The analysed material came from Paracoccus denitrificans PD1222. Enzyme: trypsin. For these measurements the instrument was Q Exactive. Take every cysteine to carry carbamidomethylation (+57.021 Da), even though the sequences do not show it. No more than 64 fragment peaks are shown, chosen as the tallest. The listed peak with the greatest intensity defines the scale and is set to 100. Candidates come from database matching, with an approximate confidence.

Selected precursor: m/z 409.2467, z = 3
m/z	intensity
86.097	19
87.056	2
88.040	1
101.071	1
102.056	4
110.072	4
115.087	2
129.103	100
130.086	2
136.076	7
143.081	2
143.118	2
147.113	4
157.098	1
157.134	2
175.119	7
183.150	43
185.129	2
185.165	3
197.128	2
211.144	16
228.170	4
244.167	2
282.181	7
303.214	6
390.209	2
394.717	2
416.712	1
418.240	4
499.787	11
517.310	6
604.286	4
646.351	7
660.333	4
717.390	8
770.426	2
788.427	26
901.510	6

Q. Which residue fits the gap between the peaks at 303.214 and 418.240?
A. The peaks are 115.026 apart, matching aspartate (D) with residue mass 115.027.

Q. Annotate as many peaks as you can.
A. 147.113 y1, 303.214 y2, 418.240 y3, 517.310 y4, 646.351 y5, 717.390 y6, 788.427 y7, 394.717 y7 2+, 901.510 y8, 499.787 y9 2+, 228.170 b2, 129.103 y1-H2O, 130.086 y1-NH3, 211.144 b2-NH3, 282.181 b6-NH3 2+, 86.097 immonium L/I, 88.040 immonium D, 102.056 immonium E

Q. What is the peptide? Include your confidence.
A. VKPIAAEVDRK (prob. 99%)

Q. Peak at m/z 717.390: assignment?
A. The peak at m/z 717.390 is the ion y6, which here means the last 6 residues (AEVDRK), charge 1+.

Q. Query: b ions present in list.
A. b2.

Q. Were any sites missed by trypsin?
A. Missed cleavages: 1; C-terminal to R10.